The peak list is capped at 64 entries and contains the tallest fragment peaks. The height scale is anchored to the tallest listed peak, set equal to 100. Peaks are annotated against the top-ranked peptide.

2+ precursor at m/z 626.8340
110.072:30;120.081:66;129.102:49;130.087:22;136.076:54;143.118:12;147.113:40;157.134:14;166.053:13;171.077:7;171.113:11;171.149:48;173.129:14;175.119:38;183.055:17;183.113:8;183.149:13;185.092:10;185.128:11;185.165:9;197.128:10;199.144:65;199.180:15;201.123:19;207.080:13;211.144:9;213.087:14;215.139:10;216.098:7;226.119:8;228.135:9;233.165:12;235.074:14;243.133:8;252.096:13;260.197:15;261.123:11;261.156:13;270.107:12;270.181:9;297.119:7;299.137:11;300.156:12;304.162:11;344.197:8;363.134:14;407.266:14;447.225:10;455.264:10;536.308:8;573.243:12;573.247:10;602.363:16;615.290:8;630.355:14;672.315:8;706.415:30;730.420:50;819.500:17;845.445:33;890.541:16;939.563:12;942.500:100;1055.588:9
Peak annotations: {"120.081": "F immonium", "129.102": "y1-H2O", "130.087": "y1-NH3", "147.113": "y1", "171.077": "b2-CH4SO", "207.080": "a2", "235.074": "b2", "260.197": "y2", "299.137": "b3-CH4SO", "300.156": "internal GLE", "363.134": "b3", "407.266": "y3", "447.225": "internal GLEF", "536.308": "y4", "706.415": "y6", "819.500": "y7", "890.541": "y8"}
Suggested sequence: M(ox)SQALGLEFIK, confident
Elemental formula: C56H93N13O17S | Matched intensity: 30% | Bonds covered: 8 of 10 | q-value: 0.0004 | Measured neutral mass: 1251.653 Da | Termini: one end was not made by the enzyme | Residues the ladder does not order: M1-S2, G6-L7

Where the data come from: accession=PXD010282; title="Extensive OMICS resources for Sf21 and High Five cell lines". Species in the dataset: Spodoptera frugiperda and Trichoplusia ni. Experimental condition: strain: Sf21; material: cells; extract: tryptic peptides, high pH reversed-phase prefractionated; method: MaxQuant Andromeda peak list, HCD FTMS. The proteins had been digested by trypsin. The peak lists were processed by MaxQuant, which moves fragments of known charge to their 1+ m/z.